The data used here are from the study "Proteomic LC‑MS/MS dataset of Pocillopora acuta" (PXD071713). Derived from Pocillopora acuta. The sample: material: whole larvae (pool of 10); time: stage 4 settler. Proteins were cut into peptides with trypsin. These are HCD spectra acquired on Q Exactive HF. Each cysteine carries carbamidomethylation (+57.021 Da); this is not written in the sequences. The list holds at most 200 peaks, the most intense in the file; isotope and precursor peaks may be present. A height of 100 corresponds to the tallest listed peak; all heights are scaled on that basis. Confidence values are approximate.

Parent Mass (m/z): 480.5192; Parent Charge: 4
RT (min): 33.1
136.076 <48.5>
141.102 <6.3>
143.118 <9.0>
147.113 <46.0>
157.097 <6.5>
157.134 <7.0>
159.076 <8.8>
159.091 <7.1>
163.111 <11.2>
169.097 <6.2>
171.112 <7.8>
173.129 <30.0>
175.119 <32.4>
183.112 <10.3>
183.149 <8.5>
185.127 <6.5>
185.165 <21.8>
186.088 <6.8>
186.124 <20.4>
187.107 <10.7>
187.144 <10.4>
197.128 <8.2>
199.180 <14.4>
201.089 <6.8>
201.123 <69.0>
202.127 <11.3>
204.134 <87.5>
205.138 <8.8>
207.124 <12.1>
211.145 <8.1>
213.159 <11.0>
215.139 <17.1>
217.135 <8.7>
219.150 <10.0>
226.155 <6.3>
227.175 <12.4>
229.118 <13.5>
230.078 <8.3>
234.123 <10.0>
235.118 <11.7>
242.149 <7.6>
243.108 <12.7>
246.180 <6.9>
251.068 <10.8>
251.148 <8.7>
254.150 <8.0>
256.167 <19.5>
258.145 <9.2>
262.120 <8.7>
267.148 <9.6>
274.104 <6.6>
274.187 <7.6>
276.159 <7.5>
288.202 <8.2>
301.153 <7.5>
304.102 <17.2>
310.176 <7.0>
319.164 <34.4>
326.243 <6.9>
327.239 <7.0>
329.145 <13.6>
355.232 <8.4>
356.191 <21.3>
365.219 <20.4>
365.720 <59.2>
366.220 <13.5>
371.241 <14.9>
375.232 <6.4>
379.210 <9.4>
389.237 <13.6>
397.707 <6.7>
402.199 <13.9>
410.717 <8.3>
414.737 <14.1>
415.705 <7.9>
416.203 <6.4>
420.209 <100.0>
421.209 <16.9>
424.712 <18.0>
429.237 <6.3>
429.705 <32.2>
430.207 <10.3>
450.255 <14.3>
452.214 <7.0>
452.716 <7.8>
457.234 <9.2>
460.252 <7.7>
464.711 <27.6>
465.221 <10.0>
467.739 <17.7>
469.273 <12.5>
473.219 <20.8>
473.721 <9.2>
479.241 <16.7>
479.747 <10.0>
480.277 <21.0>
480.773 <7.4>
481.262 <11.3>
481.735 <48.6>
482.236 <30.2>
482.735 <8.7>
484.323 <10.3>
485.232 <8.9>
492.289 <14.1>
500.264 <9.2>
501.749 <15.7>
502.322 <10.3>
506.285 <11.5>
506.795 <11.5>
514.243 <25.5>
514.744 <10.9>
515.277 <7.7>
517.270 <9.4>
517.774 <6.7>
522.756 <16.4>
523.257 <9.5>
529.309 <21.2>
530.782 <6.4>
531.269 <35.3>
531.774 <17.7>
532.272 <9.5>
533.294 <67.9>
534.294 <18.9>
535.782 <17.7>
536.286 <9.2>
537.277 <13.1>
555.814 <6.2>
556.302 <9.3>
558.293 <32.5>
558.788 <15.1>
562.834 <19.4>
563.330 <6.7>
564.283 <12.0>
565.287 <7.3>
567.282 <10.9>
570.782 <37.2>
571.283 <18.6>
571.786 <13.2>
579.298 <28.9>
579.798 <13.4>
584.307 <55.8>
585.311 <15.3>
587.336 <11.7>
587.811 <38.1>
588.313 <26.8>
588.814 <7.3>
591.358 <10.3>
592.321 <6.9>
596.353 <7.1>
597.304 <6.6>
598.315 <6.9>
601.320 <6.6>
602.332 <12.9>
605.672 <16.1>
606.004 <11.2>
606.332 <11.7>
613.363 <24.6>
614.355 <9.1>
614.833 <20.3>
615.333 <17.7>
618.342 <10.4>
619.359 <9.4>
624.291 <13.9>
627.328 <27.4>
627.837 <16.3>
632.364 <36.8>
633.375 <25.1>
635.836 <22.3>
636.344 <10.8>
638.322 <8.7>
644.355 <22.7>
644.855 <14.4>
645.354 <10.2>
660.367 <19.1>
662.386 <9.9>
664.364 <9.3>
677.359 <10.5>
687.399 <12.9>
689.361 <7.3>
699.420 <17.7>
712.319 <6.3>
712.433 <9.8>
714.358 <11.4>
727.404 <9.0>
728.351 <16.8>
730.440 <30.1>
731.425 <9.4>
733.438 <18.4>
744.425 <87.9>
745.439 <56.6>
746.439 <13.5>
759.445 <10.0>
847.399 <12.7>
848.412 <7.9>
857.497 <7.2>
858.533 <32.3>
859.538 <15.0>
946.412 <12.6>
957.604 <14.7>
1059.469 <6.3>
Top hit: NGM(ox)RPGVPHVLLVITDGK [0.98]
Modified residues: oxidation on M3; Explained intensity: 31%; Bond coverage: 10 of 17; Precursor neutral mass: 1918.048 Da
Peaks accounted for: 420.209 = y4, 204.134 = y2, 533.294 = y5, 745.439 = y7, 147.113 = y1, 587.811 = b11(2+), 632.364 = y6, 531.269 = b10(2+), 319.164 = y3, 858.533 = y8, 579.298 = b11-NH3(2+), 588.313 = b11(2+) M+1, 644.355 = b12(2+), 635.836 = b12-NH3(2+), 473.219 = b9-NH3(2+), 186.124 = y2-H2O, 534.294 = y5 M+1, 531.774 = b10(2+) M+1, 421.209 = y4 M+1, 728.351 = b7, 522.756 = b10-NH3(2+), 859.538 = y8 M+1, 957.604 = y9, 644.855 = b12(2+) M+1, 402.199 = y4-H2O, 746.439 = y7 M+1, 579.798 = b11-NH3(2+) M+1, 636.344 = b12-NH3(2+) M+1, 187.107 = y2-NH3, 645.354 = b12(2+) M+2, 267.148 = y5(2+), 532.272 = b10(2+) M+2, 523.257 = b10-NH3(2+) M+1, 258.145 = y5-H2O(2+), 473.721 = b9-NH3(2+) M+1, 614.355 = y6-H2O, 205.138 = y2 M+1, 254.150 = int PGV, 515.277 = y5-H2O, 301.153 = y3-H2O, 588.814 = b11(2+) M+2, 565.287 = b6-CH4SO, 596.353 = y11(2+), 326.243 = int VLL, 274.104 = int TDG, 429.237 = int VITD